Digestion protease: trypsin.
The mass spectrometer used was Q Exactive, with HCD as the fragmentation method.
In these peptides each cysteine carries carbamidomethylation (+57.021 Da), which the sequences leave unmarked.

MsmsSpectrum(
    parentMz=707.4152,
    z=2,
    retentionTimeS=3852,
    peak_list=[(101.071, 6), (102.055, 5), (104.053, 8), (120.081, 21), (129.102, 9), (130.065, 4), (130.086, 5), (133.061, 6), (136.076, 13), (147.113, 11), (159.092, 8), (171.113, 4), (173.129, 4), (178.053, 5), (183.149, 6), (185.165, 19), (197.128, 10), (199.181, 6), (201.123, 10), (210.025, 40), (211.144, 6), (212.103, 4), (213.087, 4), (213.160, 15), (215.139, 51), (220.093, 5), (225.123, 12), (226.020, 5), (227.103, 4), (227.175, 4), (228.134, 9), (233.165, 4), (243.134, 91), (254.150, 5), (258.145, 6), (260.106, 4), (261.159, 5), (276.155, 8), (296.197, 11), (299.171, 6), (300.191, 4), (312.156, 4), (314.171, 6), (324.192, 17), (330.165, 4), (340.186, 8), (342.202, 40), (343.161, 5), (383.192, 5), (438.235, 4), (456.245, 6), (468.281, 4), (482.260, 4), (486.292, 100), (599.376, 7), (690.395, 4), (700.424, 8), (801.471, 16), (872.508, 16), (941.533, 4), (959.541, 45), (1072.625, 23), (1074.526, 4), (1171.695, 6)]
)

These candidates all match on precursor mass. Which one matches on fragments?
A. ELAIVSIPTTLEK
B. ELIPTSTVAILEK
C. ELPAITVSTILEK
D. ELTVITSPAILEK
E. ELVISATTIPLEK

E fits best.

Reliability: high
Peaks accounted for:
a1: 102.055
y1-H2O: 129.102
y1-NH3: 130.086
y1: 147.113
IS-CO internal: 173.129
IP-CO internal: 183.149
LV-CO internal: 185.165
IS internal: 201.123
IP internal: 211.144
LV internal: 213.160
a2: 215.139
b2-H2O: 225.123
b2: 243.134
y2-H2O: 258.145
y2: 276.155
VIS internal: 300.191
b3-H2O: 324.192
PLE internal: 340.186
b3: 342.202
y4-H2O: 468.281
y4: 486.292
y5: 599.376
y6: 700.424
y7: 801.471
y8: 872.508
y9-H2O: 941.533
y9: 959.541
y10: 1072.625
y11: 1171.695